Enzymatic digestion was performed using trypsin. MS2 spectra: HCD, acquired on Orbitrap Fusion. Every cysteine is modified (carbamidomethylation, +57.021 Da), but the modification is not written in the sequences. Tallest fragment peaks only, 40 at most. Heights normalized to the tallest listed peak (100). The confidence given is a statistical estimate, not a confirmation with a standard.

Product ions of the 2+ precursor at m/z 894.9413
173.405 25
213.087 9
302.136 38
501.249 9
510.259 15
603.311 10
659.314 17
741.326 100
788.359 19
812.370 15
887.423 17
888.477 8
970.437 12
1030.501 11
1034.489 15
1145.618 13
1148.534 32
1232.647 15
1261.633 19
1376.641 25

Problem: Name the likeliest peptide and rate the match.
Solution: ELGLDINFVEGTGPDGR
Conf.: secure, 99%

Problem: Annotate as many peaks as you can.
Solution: y11+ 1148.534 | y13+ 1376.641 | y12+ 1261.633 | y8+ 788.359 | y7+ 659.314 | y9+ 887.423 | b5-H2O+ 510.259 | y10+ 1034.489 | y5+ 501.249

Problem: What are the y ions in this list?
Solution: y5, y7, y8, y9, y10, y11, y12 and y13.